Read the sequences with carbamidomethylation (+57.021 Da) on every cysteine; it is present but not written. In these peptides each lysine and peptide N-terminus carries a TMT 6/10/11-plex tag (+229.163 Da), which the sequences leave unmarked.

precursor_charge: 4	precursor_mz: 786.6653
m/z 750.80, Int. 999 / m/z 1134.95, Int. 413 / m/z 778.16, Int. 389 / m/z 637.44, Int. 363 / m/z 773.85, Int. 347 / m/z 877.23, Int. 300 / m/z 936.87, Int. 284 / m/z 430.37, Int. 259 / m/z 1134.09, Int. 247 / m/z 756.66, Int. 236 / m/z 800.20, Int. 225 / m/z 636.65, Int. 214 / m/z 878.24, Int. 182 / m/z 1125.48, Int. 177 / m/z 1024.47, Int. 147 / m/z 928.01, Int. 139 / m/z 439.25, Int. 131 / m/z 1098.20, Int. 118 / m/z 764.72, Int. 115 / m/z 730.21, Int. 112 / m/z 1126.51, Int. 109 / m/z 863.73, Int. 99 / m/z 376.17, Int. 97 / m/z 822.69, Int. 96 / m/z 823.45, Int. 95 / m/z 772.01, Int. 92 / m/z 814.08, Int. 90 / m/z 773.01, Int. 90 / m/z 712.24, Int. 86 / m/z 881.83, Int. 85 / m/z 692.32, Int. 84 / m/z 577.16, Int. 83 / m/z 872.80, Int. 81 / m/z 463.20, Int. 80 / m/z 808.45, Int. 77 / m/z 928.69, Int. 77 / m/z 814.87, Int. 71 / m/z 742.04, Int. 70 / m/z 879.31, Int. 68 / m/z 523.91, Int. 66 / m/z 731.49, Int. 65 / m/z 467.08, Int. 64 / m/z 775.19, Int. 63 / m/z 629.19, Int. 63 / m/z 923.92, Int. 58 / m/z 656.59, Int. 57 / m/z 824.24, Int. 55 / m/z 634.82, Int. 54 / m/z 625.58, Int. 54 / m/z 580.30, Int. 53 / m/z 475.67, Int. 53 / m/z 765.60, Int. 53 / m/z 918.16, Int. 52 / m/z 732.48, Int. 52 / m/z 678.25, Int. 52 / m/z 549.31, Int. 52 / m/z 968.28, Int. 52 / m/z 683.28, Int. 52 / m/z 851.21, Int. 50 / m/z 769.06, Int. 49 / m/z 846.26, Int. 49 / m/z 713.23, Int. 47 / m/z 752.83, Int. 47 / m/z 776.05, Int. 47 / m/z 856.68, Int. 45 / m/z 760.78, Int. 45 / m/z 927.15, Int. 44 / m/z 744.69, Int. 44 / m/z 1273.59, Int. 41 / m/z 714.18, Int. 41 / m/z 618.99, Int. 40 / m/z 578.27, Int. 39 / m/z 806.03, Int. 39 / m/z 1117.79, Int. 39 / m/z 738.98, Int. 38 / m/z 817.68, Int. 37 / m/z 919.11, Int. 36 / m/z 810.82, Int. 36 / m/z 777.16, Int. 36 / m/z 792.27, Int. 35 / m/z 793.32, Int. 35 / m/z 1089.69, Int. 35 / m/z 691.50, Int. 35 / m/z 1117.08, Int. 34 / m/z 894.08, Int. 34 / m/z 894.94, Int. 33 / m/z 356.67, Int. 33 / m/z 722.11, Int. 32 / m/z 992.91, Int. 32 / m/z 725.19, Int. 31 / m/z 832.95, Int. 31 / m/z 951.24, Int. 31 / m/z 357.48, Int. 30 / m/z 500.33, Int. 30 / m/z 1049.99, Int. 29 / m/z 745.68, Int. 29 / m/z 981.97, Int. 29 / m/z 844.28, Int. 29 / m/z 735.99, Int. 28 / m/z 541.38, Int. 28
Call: QAAETFPANIQVVYDGLFGTNTNSK 0.99
Modifications: only the fixed ones
Chemical formula: C135[13C]8H221N33[15N]2O44
Theoretical neutral mass: 3142.6341 Da
Backbone bonds with an ion: 15 of 24
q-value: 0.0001
Protein match: Proteasome adapter and scaffold protein ECM29 (Ecpas, Q6PDI5)
Species: Mus musculus
Order not shown by the fragments: Q1-E4, P7-A8, Q11-V12, D15-L17, F18-T20
Fragment ions: y1 +K = 376.17 | y2 +S = 463.20 | y3 +N = 577.16 | y4 +T = 678.25 | y5 +N = 792.27 | y12++ = 773.85 | y13++ +V = 822.69 | y15++ +QV = 936.87 | y16++ +I = 992.91 | y17++ +N = 1049.99 | y19++ +PA = 1134.09 | b4 = 629.19 | b5 +T = 730.21 | b6 +F = 877.23 | b6++ = 439.25 | b12++ = 750.80 | b13++ +V = 800.20 | b14++ +Y = 881.83 | b17++ +DGL = 1024.47 | b5-H2O = 712.24 | y3 13C = 578.27 | b6 13C = 878.24

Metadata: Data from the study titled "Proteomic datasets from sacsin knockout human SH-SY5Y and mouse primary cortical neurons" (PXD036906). The biological source of the sample is Mus musculus. The protease used was trypsin. Fragmented by CID. Expect fragment mass errors of up to 0.5 m/z.